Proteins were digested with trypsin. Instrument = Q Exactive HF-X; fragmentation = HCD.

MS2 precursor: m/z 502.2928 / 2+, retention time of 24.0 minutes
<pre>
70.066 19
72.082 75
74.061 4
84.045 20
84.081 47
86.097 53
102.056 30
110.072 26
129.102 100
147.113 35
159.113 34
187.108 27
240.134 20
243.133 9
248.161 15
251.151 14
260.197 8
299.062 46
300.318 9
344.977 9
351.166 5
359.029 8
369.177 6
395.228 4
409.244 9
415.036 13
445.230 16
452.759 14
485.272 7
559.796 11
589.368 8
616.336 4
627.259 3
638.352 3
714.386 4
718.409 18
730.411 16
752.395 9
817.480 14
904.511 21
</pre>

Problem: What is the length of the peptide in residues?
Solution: Number of residues: 9.

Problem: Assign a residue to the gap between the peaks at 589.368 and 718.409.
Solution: The peaks are 129.041 apart, matching glutamate (E) with residue mass 129.043.

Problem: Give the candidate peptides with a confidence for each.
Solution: VSVENSLKK (confident, 98%)

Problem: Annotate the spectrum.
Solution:
ion	m/z
y1-H2O	129.102
imm V	72.082
imm L/I	86.097
imm K-NH3	84.081
y1	147.113
a2	159.113
imm E	102.056
b2	187.108
y8	904.511
imm E-H2O	84.045
y6	718.409
y8(2+)	452.759
y7	817.480
y7(2+)	409.244
y5	589.368

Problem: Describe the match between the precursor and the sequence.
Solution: Taking 502.2928 as the calculated m/z, the error equals +0.1 ppm.

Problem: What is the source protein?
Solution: Lysine-rich nucleolar protein 1 (Knop1, Q9Z2Q2), residues 235 to 243.